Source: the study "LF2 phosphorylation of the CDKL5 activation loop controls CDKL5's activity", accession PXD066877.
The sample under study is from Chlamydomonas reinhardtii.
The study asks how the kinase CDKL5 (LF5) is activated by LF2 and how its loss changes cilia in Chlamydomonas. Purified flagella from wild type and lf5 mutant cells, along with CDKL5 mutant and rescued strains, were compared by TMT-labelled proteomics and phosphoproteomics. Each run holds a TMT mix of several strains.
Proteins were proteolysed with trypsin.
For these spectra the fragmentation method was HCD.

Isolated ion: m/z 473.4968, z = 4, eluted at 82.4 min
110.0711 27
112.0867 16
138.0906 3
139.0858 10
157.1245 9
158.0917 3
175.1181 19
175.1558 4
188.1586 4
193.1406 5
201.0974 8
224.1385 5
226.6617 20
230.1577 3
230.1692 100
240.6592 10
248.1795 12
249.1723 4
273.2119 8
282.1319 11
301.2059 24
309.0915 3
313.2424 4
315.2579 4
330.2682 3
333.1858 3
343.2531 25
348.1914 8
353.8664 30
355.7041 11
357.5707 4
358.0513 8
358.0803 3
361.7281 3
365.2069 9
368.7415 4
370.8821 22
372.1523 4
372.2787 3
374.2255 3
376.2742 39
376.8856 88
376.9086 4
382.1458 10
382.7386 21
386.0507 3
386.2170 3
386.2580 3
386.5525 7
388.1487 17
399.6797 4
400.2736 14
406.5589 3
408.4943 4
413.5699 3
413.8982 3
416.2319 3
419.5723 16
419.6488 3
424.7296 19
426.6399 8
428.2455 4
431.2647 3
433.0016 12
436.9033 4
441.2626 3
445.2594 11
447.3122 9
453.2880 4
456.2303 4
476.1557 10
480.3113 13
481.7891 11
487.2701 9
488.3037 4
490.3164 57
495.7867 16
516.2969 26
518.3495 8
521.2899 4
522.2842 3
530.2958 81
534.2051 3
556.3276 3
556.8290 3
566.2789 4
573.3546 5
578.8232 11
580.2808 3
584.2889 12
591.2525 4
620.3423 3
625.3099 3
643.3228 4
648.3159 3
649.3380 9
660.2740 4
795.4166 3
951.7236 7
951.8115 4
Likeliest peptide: [TMT6plex]-IHQRPES[Phospho]PM[Oxidation]NK[TMT6plex]
Probability correct: 99%
Formula: C72[13C]8H134N21[15N]2O25PS | Calculated mass: 1889.9589 Da | Precursor mass error: -0.4 ppm | Matched intensity: 40% | Bonds covered: 7 of 10 | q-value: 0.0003 | Order taken from the database: Q3-R4, S7-M9
What each peak is:
imm. H 110.0711
imm. R-NH3 112.0867
whole tag 230.1692
b2^2 240.6592
a1 315.2579
b1 343.2531
b4-NH3^2 374.2255
y1 376.2742
b4^2 382.7386
b5^2 431.2647
b2 480.3113
b6-NH3^2 487.2701
y2 490.3164
b6^2 495.7867
b7-H3PO4^2 530.2958
y3-CH4SO 573.3546
b8-H3PO4^2 578.8232